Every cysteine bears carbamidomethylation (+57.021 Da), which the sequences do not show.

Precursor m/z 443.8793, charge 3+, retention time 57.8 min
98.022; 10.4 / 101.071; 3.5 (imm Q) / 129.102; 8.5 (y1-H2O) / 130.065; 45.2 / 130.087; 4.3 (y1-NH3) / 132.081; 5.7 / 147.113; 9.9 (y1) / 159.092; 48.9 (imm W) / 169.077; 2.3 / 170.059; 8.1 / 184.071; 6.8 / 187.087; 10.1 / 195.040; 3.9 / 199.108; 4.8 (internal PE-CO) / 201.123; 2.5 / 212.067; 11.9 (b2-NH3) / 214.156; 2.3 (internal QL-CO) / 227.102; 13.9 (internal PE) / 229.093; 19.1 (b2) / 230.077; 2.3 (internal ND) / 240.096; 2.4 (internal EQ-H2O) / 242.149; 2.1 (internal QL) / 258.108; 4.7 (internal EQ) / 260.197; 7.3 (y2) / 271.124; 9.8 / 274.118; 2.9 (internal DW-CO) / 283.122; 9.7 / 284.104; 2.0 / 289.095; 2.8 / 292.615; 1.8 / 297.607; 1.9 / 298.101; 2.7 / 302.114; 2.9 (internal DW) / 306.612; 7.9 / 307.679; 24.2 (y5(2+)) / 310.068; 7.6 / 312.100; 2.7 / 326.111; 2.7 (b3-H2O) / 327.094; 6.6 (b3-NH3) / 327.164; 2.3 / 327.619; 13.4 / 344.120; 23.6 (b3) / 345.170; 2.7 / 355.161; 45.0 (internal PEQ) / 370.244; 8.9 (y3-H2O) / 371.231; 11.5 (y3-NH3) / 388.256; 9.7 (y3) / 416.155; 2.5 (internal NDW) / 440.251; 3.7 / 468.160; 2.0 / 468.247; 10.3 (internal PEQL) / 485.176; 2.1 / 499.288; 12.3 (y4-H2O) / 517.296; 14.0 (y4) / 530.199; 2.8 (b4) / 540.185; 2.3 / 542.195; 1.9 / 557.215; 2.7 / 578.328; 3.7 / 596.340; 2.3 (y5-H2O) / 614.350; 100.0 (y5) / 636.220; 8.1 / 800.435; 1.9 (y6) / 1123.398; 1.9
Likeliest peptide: NNDWWPEQLK
Estimated probability: 99%
Mods: none; Chemical formula: C61H84N16O18; Calculated mass: 1328.6149 Da; Intensity explained: 69%; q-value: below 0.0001; Source protein: Catalase-peroxidase (katG, A0A8S8ZXI8); Protein positions: 18-27; Species: Sordaria macrospora; Precursor neutral mass: 1328.616 Da; Order not shown by the fragments: none

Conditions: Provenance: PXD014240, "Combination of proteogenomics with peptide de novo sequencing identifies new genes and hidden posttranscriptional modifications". Sample: Sordaria macrospora. Recorded for this sample: strain: R19027 (wild type); genotype: wild type; genome: PRJNA391581; material: mycelium; time: 7 days; medium: BMM liquid medium; method: trypsin digestion, pH 8. Proteins were proteolysed with trypsin.